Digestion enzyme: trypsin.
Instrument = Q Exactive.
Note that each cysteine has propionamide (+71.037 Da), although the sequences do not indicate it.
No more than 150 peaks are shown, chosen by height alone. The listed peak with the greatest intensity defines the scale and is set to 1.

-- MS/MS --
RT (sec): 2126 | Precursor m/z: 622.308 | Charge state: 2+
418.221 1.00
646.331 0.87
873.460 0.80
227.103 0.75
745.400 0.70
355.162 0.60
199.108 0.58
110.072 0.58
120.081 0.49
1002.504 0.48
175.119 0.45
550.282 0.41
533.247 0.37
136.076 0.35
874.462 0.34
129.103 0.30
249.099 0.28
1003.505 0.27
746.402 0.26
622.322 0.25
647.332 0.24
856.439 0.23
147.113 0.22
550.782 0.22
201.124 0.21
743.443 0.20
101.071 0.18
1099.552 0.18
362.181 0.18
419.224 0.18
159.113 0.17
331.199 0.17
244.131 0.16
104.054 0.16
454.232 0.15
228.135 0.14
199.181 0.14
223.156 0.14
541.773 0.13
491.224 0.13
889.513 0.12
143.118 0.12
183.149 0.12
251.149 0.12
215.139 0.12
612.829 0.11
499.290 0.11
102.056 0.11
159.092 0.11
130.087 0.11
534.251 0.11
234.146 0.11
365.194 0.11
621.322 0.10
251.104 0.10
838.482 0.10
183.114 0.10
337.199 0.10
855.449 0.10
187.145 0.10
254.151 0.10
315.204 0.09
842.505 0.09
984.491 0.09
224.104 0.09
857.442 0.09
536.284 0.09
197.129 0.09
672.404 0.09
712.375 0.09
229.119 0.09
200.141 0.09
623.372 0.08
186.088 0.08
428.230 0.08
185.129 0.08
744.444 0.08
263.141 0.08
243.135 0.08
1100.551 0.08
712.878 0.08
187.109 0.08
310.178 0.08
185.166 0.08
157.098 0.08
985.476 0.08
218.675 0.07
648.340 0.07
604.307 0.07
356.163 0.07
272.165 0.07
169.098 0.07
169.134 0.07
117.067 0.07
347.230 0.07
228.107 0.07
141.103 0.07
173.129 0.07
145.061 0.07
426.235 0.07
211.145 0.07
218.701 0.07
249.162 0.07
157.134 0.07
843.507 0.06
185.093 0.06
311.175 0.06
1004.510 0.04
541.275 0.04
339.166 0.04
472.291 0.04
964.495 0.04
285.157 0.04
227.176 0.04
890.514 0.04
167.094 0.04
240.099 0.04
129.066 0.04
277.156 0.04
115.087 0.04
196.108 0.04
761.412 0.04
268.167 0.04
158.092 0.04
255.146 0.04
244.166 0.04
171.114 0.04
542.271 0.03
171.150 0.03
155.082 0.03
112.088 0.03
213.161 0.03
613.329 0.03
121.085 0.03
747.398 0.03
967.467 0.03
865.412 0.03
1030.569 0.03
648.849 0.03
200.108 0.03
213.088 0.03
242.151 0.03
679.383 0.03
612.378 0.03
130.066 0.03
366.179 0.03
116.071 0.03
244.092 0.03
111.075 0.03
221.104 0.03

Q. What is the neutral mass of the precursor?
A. First m/z − 1.00728, then × 2: 1242.601 Da.

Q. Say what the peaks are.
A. 418.221 = y3, 646.331 = y5, 873.460 = y7, 745.400 = y6, 355.162 = int. PEQ, 1002.504 = y8, 175.119 = y1, 550.282 = y9^2+, 533.247 = y4, 874.462 = y7 13C, 1003.505 = y8 13C, 746.402 = y6 13C, 647.332 = y5 13C, 856.439 = y7-NH3, 550.782 = y9^2+ 13C, 101.071 = Imm-Q, 1099.552 = y9, 419.224 = y3 13C, 454.232 = int. PEQV, 541.773 = y9-NH3^2+, 102.056 = Imm-E, 159.092 = Imm-W, 534.251 = y4 13C, 855.449 = y7-H2O, 984.491 = y8-H2O, 224.104 = b3-H2O, 857.442 = y7-NH3 13C, 428.230 = y7-H2O^2+, 1100.551 = y9 13C, 985.476 = y8-NH3, 648.340 = y5 13C2, 356.163 = int. PEQ 13C, 117.067 = a2, 145.061 = b2, 1004.510 = y8 13C2, 541.275 = y9-H2O^2+, 158.092 = y1-NH3, 542.271 = y9-NH3^2+ 13C, 112.088 = Imm-R-NH3, 747.398 = y6 13C2, 865.412 = b9-H2O

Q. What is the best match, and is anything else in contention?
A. GSPEQVIDGWR (prob. 0.99)

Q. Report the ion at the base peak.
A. The ion y3 accounts for m/z 418.221: the last 3 residues (GWR), charge 1+.

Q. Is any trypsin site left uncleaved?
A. None.

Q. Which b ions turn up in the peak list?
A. b2.

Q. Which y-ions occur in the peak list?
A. y1, y3, y4, y5, y6, y7, y8 and y9.